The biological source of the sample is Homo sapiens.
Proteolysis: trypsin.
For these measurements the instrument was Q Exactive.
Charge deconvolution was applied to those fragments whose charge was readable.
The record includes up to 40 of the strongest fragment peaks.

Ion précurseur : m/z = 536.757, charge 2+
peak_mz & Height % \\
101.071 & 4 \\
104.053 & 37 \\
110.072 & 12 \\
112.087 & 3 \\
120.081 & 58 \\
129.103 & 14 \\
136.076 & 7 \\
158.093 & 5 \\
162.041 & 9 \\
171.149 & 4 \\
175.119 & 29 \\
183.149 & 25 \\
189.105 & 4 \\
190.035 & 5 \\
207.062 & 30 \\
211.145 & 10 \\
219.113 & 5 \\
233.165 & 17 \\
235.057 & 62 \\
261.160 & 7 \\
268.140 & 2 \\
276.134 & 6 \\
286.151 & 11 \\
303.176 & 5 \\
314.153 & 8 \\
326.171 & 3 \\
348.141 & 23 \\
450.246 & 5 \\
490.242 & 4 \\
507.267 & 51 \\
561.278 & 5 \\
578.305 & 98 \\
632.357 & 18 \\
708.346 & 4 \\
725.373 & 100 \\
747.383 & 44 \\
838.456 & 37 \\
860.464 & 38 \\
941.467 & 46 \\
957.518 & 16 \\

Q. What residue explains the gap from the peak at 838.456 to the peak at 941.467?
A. gap=103.011; residue=cysteine (C); residue mass=103.009

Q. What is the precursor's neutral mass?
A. Multiplying (m/z − 1.00728) by 2 gives a neutral mass of 1071.499 Da.

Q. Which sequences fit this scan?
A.
1. MCLFAGFQR, 99%

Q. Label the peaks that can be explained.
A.
101.071  imm(Q)
104.053  imm(M)
112.087  imm(R-NH3)
120.081  imm(F)
158.093  y1-NH3
175.119  y1
207.062  a2
219.113  internal-FA
233.165  internal-LF-CO
235.057  b2
261.160  internal-LF
276.134  internal-FQ
286.151  y2-NH3
303.176  y2
348.141  b3
450.246  y3
490.242  y4-NH3
507.267  y4
561.278  y5-NH3
578.305  y5
708.346  y6-NH3
725.373  y6
838.456  y7
941.467  y8